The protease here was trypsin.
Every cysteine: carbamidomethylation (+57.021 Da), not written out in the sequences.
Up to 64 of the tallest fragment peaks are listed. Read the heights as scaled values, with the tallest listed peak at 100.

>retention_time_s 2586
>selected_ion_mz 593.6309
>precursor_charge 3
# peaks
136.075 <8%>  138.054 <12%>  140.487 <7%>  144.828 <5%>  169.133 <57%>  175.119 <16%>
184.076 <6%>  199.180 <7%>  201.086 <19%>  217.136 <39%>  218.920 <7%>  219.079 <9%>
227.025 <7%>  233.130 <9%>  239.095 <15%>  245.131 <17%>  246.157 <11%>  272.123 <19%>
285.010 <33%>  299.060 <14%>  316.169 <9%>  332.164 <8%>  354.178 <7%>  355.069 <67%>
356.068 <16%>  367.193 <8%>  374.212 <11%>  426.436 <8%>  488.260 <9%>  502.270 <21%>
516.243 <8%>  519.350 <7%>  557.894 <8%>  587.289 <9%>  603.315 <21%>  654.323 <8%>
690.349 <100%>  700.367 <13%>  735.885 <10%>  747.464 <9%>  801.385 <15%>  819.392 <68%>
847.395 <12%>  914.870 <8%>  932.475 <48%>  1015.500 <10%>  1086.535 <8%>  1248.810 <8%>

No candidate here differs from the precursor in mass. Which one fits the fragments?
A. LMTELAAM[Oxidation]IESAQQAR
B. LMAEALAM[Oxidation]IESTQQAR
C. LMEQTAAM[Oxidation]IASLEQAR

Final answer: B, LMAEALAM[Oxidation]IESTQQAR. Tally of matched b and y ions: 5 for A, 13 for B and 4 for C.

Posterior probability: 99%
Assignments:
mz,ion
175.119,y1+
201.086,int AE
217.136,a2+
219.079,int AM[Oxidation]
245.131,b2+
246.157,y2+
272.123,int AEA
316.169,b3+
332.164,int LAM[Oxidation]
374.212,y3+
502.270,y4+
516.243,b5+
603.315,y5+
690.349,y6+
700.367,b7+
801.385,y7-H2O+
819.392,y7+
847.395,b8+
932.475,y8+